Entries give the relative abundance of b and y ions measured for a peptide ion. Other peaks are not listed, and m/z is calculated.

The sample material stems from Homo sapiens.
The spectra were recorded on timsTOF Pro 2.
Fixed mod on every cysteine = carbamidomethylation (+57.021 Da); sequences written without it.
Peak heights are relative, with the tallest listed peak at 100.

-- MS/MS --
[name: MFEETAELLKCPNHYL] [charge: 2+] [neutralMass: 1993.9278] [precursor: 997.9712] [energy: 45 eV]
| m/z (Th) | intensity % | Ion |
| ---: | ---: | ---: |
| 537.201 | 54 | b4+ |
| 709.286 | 67 | b6+ |
| 803.350 | 30 | y6+ |
| 838.329 | 100 | b7+ |
| 931.445 | 46 | y7+ |
| 1044.530 | 38 | y8+ |
| 1563.718 | 65 | b13+ |

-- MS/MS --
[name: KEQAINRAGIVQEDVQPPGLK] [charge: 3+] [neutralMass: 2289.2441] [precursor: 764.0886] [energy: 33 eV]
| m/z (Th) | intensity % | Ion |
| ---: | ---: | ---: |
| 457.241 | 77 | b4+ |
| 511.324 | 99 | y5+ |
| 541.309 | 100 | b10++ |
| 654.873 | 41 | b12++ |
| 890.471 | 85 | b16++ |
| 982.520 | 42 | y9+ |
| 1017.061 | 34 | y19++ |
| 1081.582 | 21 | y20++ |
| 1110.579 | 91 | y10+ |

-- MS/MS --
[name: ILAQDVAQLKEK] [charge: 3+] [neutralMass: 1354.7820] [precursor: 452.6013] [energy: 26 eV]
| m/z (Th) | intensity % | Ion |
| ---: | ---: | ---: |
| 404.250 | 28 | y3+ |
| 426.271 | 20 | b4+ |
| 465.766 | 33 | y8++ |
| 517.334 | 36 | y4+ |
| 529.796 | 78 | y9++ |
| 541.298 | 50 | b5+ |
| 565.314 | 71 | y10++ |
| 621.856 | 60 | y11++ |
| 640.366 | 32 | b6+ |
| 645.393 | 50 | y5+ |
| 716.430 | 100 | y6+ |
| 815.499 | 37 | y7+ |
| 930.525 | 46 | y8+ |
| 1058.584 | 24 | y9+ |
| 1129.621 | 25 | y10+ |

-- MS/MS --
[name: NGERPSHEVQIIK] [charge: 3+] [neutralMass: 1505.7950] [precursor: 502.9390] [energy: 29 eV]
| m/z (Th) | intensity % | Ion |
| ---: | ---: | ---: |
| 389.683 | 86 | b7++ |
| 454.204 | 93 | b8++ |
| 503.739 | 60 | b9++ |
| 567.768 | 100 | b10++ |
| 600.408 | 52 | y5+ |
| 624.310 | 62 | b11++ |
| 641.300 | 34 | b6+ |
| 668.373 | 44 | y11++ |
| 680.852 | 86 | b12++ |
| 696.883 | 99 | y12++ |
| 729.451 | 42 | y6+ |
| 778.359 | 66 | b7+ |
| 1006.470 | 30 | b9+ |
| 1247.613 | 30 | b11+ |

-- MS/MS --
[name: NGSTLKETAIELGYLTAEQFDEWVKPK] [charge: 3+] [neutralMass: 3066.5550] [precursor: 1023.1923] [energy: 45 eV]
| m/z (Th) | intensity % | Ion |
| ---: | ---: | ---: |
| 244.166 | 57 | y2+ |
| 360.151 | 38 | b4+ |
| 372.261 | 11 | y3+ |
| 471.329 | 54 | y4+ |
| 473.235 | 37 | b5+ |
| 572.796 | 39 | b11++ |
| 588.806 | 65 | y9++ |
| 601.330 | 45 | b6+ |
| 629.338 | 83 | b12++ |
| 653.327 | 56 | y10++ |
| 657.408 | 36 | y5+ |
| 657.849 | 66 | b13++ |
| 730.373 | 33 | b7+ |
| 739.370 | 100 | y12++ |
| 739.380 | 80 | b14++ |
| 786.451 | 13 | y6+ |
| 795.912 | 39 | y13++ |
| 795.922 | 43 | b15++ |
| 831.421 | 22 | b8+ |
| 846.446 | 55 | b16++ |
| 877.443 | 30 | y14++ |
| 901.478 | 16 | y7+ |
| 902.458 | 34 | b9+ |
| 905.954 | 52 | y15++ |
| 946.486 | 52 | b18++ |
| 962.496 | 71 | y16++ |
| 1015.542 | 42 | b10+ |
| 1027.017 | 13 | y17++ |
| 1048.546 | 21 | y8+ |
| 1083.560 | 33 | y18++ |
| 1119.078 | 33 | y19++ |
| 1141.563 | 43 | b21++ |
| 1144.584 | 46 | b11+ |
| 1176.605 | 21 | y9+ |
| 1257.668 | 14 | b12+ |
| 1298.171 | 39 | y22++ |
| 1305.647 | 37 | y10+ |
| 1314.690 | 30 | b13+ |
| 1376.684 | 31 | y11+ |
| 1412.706 | 20 | b25++ |
| 1477.732 | 22 | y12+ |
| 1477.753 | 10 | b14+ |

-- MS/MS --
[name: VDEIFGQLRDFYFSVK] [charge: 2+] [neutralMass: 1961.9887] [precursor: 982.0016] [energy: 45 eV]
| m/z (Th) | intensity % | Ion |
| ---: | ---: | ---: |
| 333.213 | 14 | y3+ |
| 344.145 | 100 | b3+ |
| 457.229 | 28 | b4+ |
| 480.282 | 57 | y4+ |
| 604.298 | 28 | b5+ |
| 643.345 | 72 | y5+ |
| 790.413 | 72 | y6+ |
| 902.462 | 54 | b8+ |
| 1058.563 | 13 | b9+ |
| 1173.590 | 43 | b10+ |
| 1359.706 | 38 | y11+ |
| 1483.722 | 53 | b12+ |